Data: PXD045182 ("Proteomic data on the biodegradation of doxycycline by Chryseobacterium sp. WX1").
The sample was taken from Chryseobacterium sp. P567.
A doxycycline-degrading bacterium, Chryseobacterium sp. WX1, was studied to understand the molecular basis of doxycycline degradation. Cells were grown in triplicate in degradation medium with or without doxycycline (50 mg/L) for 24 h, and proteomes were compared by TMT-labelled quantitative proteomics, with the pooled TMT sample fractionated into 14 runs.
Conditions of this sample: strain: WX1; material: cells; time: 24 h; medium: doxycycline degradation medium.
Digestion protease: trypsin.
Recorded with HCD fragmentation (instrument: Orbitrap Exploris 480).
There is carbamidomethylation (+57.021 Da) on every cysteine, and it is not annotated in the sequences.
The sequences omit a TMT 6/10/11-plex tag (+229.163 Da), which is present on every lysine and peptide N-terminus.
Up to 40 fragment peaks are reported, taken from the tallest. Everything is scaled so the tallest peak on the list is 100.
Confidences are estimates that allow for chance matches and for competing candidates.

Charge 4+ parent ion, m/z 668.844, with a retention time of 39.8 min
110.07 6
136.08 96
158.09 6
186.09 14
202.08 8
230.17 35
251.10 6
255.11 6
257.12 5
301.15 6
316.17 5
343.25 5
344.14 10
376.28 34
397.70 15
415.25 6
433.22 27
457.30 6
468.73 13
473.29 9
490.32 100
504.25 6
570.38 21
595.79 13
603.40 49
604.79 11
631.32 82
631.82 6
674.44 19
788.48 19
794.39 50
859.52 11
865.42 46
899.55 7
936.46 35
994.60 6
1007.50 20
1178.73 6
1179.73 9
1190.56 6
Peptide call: GQTDYAAANSVLDDYANALNK [firm, 99%]
Modifications: only the fixed ones
Calculated monoisotopic mass: 2671.3495 Da
Matched intensity: 78%
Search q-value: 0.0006
Stretches of unproven order: G1-Q2, T3-D4, N9-Y15
Interpreted peaks:
110.07 6 unassigned
136.08 96 imm(Y)
158.09 6 internal AN-28
186.09 14 internal AN
202.08 8 unassigned
230.17 35 intact tag
251.10 6 unassigned
255.11 6 unassigned
257.12 5 internal AAN
301.15 6 internal NSV
316.17 5 unassigned
343.25 5 unassigned
344.14 10 internal LDD
376.28 34 y1
397.70 15 unassigned
415.25 6 b2
433.22 27 unassigned
457.30 6 unassigned
468.73 13 unassigned
473.29 9 y2-17
490.32 100 y2
504.25 6 unassigned
570.38 21 unassigned
595.79 13 unassigned
603.40 49 y3
604.79 11 unassigned
631.32 82 b4
631.82 6 unassigned
674.44 19 y4
788.48 19 y5
794.39 50 b5
859.52 11 y6
865.42 46 b6
899.55 7 unassigned
936.46 35 b7
994.60 6 unassigned
1007.50 20 b8
1178.73 6 unassigned
1179.73 9 unassigned
1190.56 6 b10-18